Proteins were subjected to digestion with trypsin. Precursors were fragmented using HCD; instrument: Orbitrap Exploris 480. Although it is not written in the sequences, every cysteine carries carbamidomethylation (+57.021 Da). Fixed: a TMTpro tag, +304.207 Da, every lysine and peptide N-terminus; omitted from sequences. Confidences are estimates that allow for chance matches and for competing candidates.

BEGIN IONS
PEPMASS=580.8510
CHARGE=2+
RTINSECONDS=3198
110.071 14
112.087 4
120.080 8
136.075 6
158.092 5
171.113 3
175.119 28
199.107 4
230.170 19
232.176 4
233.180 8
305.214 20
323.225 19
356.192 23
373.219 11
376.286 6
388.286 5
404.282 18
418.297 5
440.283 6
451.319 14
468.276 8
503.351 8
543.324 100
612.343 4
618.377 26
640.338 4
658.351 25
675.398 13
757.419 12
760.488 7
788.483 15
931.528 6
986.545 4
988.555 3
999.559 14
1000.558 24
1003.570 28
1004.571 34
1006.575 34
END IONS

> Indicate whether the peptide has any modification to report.
Yes, the peptide carries deamidation on N3.

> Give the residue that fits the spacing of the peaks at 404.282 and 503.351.
The gap amounts to 99.069; the matching residue is valine (V) at residue mass 99.068.

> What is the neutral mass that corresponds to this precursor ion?
Mass (neutral) 1159.687 Da, computed as (m/z − 1.00728) × 2.

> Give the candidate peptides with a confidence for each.
VVN(deam)GIPTR (0.99)

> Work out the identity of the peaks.
Imm-R-NH3 112.09, y_1-NH3 158.09, int. GI 171.11, y_1 175.12, int. PT 199.11, intact tag 305.21, y_3-NH3 356.19, y_3 373.22, a_1 376.29, b_1 404.28, b_2 503.35, y_5 543.32, b_3 618.38, y_6-H2O 640.34, y_6 658.35, b_4 675.40, y_7 757.42, a_5 760.49, b_5 788.48

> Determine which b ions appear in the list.
b1, b2, b3, b4 and b5.

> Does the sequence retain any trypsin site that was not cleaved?
No missed sites.